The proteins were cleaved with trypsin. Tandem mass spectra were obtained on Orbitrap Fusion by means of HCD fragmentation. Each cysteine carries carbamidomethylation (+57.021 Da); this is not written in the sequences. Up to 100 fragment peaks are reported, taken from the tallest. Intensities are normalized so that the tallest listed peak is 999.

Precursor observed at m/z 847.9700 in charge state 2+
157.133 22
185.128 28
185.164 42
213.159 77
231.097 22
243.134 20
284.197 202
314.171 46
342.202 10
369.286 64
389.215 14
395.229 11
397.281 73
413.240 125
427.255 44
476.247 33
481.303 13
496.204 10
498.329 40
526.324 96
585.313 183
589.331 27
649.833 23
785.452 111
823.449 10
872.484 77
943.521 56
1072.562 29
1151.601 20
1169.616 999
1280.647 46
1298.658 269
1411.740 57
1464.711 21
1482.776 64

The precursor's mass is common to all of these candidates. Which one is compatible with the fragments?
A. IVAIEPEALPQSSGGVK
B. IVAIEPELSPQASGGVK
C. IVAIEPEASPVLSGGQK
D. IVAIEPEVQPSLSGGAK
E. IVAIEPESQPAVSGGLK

It is C, IVAIEPEASPVLSGGQK. Tally of matched b and y ions: 14 for A, 12 for B, 18 for C, 12 for D and 12 for E.

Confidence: very strong, 99%
Peak identities: 389.215 is y(4) | 476.247 is y(5) | 589.331 is y(6) | 785.452 is y(8) | 872.484 is y(9) | 943.521 is y(10) | 1072.562 is y(11) | 1169.616 is y(12) | 585.313 is y(12)^2 | 1298.658 is y(13) | 649.833 is y(13)^2 | 1411.740 is y(14) | 1482.776 is y(15) | 213.159 is b(2) | 284.197 is b(3) | 397.281 is b(4) | 526.324 is b(5) | 823.449 is b(8) | 1151.601 is y(12)-H2O | 1280.647 is y(13)-H2O | 185.164 is a(2) | 369.286 is a(4) | 498.329 is a(5) | 157.133 is internal-AI-CO | 185.128 is internal-AI | 243.134 is internal-IE | 314.171 is internal-AIE | 413.240 is internal-VAIE